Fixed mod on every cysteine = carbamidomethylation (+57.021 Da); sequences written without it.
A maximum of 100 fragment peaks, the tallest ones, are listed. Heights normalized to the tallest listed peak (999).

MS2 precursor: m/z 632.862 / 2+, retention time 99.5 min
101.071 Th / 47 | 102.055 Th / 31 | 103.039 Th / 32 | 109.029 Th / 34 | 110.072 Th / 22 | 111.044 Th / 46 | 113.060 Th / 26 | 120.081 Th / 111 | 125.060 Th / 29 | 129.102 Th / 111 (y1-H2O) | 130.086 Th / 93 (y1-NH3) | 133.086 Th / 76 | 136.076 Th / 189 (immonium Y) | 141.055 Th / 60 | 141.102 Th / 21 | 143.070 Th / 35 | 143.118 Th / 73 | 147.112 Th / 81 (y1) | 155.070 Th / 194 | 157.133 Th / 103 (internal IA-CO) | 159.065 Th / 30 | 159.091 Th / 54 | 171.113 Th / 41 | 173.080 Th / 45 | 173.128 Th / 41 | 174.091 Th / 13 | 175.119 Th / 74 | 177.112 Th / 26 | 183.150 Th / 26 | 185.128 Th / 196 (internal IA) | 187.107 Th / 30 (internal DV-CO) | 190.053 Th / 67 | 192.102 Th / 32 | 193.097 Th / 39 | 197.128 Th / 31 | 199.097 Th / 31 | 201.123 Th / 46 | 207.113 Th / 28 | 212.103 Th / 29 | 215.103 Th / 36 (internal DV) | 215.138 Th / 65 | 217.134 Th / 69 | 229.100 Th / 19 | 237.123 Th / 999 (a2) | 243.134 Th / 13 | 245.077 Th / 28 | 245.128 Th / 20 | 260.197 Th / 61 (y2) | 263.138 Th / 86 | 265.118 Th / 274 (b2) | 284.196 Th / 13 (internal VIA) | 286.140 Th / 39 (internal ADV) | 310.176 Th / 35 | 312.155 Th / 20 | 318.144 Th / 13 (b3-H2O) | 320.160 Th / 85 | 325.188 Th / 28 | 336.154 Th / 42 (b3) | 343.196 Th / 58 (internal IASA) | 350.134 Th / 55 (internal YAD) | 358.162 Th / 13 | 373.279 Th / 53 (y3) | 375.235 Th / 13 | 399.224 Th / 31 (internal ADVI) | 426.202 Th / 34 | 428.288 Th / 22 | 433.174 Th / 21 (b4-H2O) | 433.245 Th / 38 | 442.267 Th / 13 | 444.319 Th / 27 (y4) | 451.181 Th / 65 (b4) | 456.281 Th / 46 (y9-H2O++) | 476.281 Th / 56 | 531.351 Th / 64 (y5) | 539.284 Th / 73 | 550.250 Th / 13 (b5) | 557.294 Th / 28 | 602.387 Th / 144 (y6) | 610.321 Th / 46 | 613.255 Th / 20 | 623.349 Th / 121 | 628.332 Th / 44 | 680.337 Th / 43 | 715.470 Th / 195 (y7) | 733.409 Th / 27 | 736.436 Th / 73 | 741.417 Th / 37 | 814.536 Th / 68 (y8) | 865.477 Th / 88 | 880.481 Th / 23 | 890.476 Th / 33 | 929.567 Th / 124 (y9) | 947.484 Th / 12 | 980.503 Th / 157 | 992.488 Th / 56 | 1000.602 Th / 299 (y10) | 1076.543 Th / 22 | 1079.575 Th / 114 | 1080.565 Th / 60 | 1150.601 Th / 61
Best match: TYADVIASAILK
Match probability: 99%
Lower-ranked matches: none
PTMs: none | Calculated mass: 1263.7075 Da | Explained intensity: 52% | Backbone bonds with an ion: 10 of 11 | Source protein: Fibrous sheath-interacting protein 2 (FSIP2, Q5CZC0) | Position in protein: 2350-2361 | Organism: Homo sapiens | Neutral mass: 1263.709 Da

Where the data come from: Sample origin: Homo sapiens. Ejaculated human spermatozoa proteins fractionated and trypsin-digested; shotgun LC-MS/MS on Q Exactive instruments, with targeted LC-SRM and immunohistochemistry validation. Conditions of this sample: material: ejaculated spermatozoa. The protease here was trypsin. Precursor fragmentation: HCD.